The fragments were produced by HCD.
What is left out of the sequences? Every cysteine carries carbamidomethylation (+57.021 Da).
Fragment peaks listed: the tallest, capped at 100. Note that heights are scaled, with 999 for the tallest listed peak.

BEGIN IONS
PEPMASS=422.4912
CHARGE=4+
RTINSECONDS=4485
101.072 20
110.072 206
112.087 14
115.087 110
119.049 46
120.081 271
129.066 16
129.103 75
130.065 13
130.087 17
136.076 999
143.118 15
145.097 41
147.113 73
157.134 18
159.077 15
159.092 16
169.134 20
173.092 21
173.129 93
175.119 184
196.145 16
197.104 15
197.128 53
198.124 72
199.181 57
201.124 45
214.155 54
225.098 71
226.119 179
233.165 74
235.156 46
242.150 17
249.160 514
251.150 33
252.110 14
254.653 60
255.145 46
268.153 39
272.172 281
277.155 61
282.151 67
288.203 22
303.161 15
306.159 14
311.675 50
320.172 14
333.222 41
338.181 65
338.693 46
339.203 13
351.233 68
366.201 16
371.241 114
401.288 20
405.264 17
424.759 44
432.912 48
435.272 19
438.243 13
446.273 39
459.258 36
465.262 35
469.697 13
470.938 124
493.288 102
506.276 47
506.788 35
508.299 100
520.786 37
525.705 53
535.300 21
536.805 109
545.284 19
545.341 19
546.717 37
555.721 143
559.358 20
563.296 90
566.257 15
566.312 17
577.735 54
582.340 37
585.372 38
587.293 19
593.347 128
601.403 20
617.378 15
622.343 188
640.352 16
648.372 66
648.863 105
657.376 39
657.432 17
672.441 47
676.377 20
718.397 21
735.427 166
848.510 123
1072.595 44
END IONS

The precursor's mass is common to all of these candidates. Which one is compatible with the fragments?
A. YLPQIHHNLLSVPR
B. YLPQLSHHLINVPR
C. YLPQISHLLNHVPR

The answer is C, YLPQISHLLNHVPR. For the b and y ions, the match counts are 9 for A, 12 for B and 17 for C.

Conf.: 0.99
Fragment matches: imm Q = 101.072; imm H = 110.072; imm R-NH3 = 112.087; imm Y = 136.076; internal-VP-CO = 169.134; internal-IS-CO = 173.129; y1 = 175.119; internal-SH-CO = 197.104; internal-VP = 197.128; internal-PQ-CO = 198.124; internal-IS = 201.124; internal-QI-CO = 214.155; internal-SH = 225.098; internal-PQ = 226.119; internal-QI = 242.150; a2 = 249.160; internal-HL = 251.150; internal-NH = 252.110; y4^2+ = 254.653; y2-NH3 = 255.145; y2 = 272.172; b2 = 277.155; y5-NH3^2+ = 303.161; y5^2+ = 311.675; internal-ISH-H2O = 320.172; internal-ISH = 338.181; internal-LPQ = 339.203; y3 = 371.241; y7^2+ = 424.759; y12^3+ = 470.938; y8^2+ = 493.288; y4 = 508.299; y9^2+ = 536.805; internal-PQISH = 563.296; y10^2+ = 593.347; y5 = 622.343; y11-H2O^2+ = 648.372; y11-NH3^2+ = 648.863; y11^2+ = 657.376; internal-PQISHL = 676.377; y6-NH3 = 718.397; y6 = 735.427; y7 = 848.510; y9 = 1072.595